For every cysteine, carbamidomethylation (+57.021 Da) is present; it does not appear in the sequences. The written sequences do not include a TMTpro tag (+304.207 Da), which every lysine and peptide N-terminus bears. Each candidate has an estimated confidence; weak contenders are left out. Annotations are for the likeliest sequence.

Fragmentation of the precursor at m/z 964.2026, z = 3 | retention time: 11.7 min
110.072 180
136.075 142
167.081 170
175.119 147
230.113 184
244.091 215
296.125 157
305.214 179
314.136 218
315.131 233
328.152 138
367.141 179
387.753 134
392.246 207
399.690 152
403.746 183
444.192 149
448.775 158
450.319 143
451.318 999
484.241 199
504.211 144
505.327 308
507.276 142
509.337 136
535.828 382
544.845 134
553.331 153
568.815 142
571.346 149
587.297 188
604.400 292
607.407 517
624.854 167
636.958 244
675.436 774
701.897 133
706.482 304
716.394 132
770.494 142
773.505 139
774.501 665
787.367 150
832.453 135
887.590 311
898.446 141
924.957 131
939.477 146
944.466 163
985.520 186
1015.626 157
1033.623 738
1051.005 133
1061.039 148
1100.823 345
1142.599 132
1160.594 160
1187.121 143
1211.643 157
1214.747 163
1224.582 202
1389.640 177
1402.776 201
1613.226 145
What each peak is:
451.318: y1+
607.407: y3+
706.482: y4+
1033.623: y7+
392.246: b1+
505.327: b2+
604.400: b3+
675.436: b4+
774.501: b5+
887.590: b6+
1402.776: b11+
1015.626: y7-H2O+
296.125: PSE-H2O internal
314.136: PSE internal
315.131: AQD internal
328.152: PTE internal
484.241: PTEVG internal
305.214: tag ion
Best match: SLVAVINSAQDAPSEAPTEVGVK
Match confidence: firm
Mods: only the fixed ones | Molecular formula: C114[13C]14H214N28[15N]4O42 | Monoisotopic mass: 2889.5944 Da | Error: -2.9 ppm | Cleavages seen: 11 of 22 | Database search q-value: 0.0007 | Protein's organism: Homo sapiens | Neutral mass: 2889.586 Da | Termini: one end was not made by the enzyme

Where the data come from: Organism(s): Homo sapiens. Sample conditions: run type: fraction series; material: spinal cord tissue; extract: high-pH reversed-phase peptide fraction; fraction: 87. The peptides result from digestion with trypsin. How were the spectra acquired? On Orbitrap Astral, using HCD.